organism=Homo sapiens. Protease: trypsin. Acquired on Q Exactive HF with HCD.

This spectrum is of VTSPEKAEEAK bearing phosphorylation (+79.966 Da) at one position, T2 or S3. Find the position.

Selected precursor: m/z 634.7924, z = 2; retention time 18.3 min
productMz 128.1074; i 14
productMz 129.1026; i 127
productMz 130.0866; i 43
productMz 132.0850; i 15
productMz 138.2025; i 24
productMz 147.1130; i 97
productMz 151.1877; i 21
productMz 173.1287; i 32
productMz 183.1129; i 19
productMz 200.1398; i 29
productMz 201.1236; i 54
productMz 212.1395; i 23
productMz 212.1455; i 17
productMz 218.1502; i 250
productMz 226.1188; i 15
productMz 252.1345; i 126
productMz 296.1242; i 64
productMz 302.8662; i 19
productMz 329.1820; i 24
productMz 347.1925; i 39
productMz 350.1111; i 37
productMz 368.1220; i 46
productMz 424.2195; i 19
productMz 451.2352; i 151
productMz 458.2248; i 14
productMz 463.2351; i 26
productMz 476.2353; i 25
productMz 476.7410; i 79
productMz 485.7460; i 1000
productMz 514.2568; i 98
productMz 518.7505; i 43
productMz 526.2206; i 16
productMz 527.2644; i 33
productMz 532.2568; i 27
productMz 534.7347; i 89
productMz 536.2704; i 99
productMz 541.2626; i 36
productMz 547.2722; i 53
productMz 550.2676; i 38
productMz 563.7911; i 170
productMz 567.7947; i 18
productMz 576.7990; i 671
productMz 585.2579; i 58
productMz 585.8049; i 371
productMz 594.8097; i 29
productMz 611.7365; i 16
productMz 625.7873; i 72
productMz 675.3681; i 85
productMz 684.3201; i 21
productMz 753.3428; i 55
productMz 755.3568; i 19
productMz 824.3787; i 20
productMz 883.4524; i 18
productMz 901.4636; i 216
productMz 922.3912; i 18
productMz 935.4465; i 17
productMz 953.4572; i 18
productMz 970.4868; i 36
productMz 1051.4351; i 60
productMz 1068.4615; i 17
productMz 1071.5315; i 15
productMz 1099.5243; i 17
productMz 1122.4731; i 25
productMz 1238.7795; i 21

S3 carries the modification: VTS[Phospho]PEKAEEAK. The assignment to S3 agrees with y9++ at 534.7347 and y9 at 1068.4615, while the assignment to T2 does not.

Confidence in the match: 99%
Matched peaks:
y1-H2O	129.1026
y1-NH3	130.0866
y1	147.1130
a2	173.1287
b2-H2O	183.1129
y2-H2O	200.1398
b2	201.1236
y2	218.1502
y3-H2O	329.1820
y3	347.1925
b3-H2O	350.1111
b3	368.1220
y8++	451.2352
y4-H2O	458.2248
y4	476.2353
y9-H3PO4++	485.7460
b9++	526.2206
y9++	534.7347
y10-H3PO4++	536.2704
y5	547.2722
y10++	585.2579
precursor-H3PO4++	585.8049
precursor-H2O++	625.7873
y6	675.3681
PEKAEE internal	684.3201
y8-H2O	883.4524
y8	901.4636
b8	922.3912
b9-H3PO4	953.4572
y9-H3PO4	970.4868
b9	1051.4351
y9	1068.4615
y10-H3PO4	1071.5315
b10	1122.4731